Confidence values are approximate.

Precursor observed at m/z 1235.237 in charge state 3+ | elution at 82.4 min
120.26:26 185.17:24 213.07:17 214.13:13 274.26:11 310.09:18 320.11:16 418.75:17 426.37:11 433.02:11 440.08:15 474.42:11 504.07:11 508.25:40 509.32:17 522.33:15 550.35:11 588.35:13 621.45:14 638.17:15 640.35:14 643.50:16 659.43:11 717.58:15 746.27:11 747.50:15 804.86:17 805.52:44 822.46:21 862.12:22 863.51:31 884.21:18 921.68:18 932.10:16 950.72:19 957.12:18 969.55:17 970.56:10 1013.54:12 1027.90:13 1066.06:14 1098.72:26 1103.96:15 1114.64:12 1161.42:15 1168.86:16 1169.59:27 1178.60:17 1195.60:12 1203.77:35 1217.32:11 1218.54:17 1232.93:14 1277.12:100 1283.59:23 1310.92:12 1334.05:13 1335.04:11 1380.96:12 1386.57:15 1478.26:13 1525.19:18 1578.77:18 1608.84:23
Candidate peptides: {"VIDGFM(ox)AQTGDPTGTGSGGSELPDLNAEFNAEPHVR via the M+1 peak": "moderate"}
Observed mass: 3702.689 Da (M+1 peak)
Ion assignments: y2 (274.26), y4 (508.25), y7 (822.46), y8 (969.55), y10 (1169.59), y11 (1283.59), y14 (1608.84), y21^2 (1098.72), y26^2 (1334.05), b2 (213.07), a2 (185.17), Imm-F (120.26), y4 M+1 (509.32), y8 M+1 (970.56)

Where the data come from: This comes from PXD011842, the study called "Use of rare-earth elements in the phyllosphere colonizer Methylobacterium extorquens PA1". The sample is from Methylorubrum extorquens PA1. Sample conditions: strain: PA1; material: bacterial cells. Enzyme used for proteolysis: trypsin. Fragmentation: HCD; instrument: Orbitrap Fusion. Fragment m/z values are accurate only to about 0.5.